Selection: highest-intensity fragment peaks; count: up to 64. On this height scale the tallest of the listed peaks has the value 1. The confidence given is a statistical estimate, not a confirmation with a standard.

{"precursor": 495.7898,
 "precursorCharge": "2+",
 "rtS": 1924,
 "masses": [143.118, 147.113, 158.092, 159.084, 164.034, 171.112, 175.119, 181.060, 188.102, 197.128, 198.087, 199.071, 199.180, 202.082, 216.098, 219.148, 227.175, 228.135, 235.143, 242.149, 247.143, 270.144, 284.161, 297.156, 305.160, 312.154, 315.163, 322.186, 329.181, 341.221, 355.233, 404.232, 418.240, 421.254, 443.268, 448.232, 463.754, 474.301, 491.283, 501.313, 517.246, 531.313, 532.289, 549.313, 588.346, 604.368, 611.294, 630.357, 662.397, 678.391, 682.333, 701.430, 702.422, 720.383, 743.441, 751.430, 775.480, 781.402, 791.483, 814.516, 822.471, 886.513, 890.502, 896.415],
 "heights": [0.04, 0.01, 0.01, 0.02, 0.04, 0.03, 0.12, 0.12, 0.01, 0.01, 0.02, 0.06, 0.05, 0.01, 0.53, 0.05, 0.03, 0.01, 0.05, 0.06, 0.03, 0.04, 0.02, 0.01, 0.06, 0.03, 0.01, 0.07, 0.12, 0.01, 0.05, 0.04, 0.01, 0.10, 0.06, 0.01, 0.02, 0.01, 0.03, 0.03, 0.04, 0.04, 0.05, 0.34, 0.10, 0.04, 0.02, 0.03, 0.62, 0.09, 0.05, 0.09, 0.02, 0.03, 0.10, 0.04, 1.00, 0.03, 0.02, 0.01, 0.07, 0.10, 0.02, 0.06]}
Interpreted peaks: 775.480 [y6] | 662.397 [y5] | 216.098 [b2] | 549.313 [y4] | 329.181 [b3] | 175.119 [y1] | 886.513 [y7-NH3] | 421.254 [y3] | 322.186 [y2] | 199.071 [b2-NH3] | 242.149 [int(QL)] | 305.160 [y2-NH3] | 199.180 [int(LL-CO)] | 219.148 [int(VF-CO)] | 532.289 [y4-NH3] | 355.233 [int(QLL)] | 404.232 [y3-NH3] | 312.154 [b3-NH3] | 247.143 [int(VF)] | 227.175 [int(LL)] | 198.087 [b2-H2O] | 188.102 [a2] | 158.092 [y1-NH3] | 228.135 [int(QV)]
Top hit: SQLLQVFR [99%]
Elemental formula: C45H75N13O12 | Mass error: -0.8 ppm | Matched intensity: 70% | Bond coverage: 6 of 7 | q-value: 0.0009 | Order not shown by the fragments: S1-Q2

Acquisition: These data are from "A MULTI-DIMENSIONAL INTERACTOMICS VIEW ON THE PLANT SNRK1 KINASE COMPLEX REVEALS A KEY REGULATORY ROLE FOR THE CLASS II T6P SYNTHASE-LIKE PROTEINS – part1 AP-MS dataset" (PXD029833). The origin of the sample is Arabidopsis thaliana. Digestion: trypsin.